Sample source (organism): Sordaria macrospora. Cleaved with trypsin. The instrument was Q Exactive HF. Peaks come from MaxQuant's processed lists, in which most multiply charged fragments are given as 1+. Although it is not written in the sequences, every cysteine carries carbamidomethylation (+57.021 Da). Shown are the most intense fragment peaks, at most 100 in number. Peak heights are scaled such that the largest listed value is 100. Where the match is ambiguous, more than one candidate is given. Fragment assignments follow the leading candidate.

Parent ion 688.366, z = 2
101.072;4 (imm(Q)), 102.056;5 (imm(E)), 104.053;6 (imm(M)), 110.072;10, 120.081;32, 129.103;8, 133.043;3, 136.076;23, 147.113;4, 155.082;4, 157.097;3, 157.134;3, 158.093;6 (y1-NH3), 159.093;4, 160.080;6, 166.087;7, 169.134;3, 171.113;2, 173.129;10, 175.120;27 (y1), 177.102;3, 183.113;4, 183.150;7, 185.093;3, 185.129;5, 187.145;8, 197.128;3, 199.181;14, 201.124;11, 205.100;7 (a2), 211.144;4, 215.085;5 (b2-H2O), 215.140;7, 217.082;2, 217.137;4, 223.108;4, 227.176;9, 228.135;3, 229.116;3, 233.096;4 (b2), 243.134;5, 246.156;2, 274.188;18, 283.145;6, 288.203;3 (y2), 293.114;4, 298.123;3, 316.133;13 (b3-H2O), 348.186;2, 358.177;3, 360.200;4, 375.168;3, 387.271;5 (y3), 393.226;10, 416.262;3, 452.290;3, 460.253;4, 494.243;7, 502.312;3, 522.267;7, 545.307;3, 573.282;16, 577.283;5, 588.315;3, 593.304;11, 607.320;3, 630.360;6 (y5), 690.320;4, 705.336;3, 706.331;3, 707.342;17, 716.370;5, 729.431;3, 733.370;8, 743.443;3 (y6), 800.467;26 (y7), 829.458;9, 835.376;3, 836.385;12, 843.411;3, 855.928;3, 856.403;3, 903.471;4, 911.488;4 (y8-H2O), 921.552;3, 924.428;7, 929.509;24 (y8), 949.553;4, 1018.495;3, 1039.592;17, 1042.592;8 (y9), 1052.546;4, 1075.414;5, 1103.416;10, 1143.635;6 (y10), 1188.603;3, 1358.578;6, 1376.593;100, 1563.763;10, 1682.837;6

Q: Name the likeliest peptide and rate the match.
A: MTTLEGLQDVLR [secure, 99%]

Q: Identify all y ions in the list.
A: y1, y2, y3, y5, y6, y7, y8, y9 and y10.